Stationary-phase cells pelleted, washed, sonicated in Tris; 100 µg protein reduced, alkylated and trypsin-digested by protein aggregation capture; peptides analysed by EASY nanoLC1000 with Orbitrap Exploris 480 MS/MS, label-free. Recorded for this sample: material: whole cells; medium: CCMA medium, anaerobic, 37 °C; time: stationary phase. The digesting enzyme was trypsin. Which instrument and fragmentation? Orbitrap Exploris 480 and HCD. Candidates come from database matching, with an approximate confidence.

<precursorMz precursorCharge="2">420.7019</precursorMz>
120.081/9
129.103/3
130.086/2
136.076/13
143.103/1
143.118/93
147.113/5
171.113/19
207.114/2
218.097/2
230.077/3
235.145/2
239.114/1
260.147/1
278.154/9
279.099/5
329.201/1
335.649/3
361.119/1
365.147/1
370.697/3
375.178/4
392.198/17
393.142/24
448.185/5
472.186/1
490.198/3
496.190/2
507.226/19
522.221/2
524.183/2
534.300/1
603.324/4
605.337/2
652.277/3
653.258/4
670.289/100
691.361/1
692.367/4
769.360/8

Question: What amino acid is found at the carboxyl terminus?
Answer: It is lysine (K).

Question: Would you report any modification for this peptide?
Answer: No.

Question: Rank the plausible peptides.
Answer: AVYDNMK [99%]

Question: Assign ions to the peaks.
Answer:
129.103 → y1-18
130.086 → y1-17
136.076 → imm(Y)
143.118 → a2
147.113 → y1
171.113 → b2
230.077 → int(DN)
278.154 → y2
279.099 → int(YD)
335.649 → y5(2+)
361.119 → int(DNM)
392.198 → y3
393.142 → int(YDN)
490.198 → y4-17
507.226 → y4
524.183 → int(YDNM)
652.277 → y5-18
653.258 → y5-17
670.289 → y5
769.360 → y6

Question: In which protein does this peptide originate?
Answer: Pyruvate:ferredoxin oxidoreductase (poR, Q726T1, Nitratidesulfovibrio vulgaris), residues 376 to 382.

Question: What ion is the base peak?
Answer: The peak at m/z 670.289 is the ion y5, which here means the last 5 residues (YDNMK), charge 1+.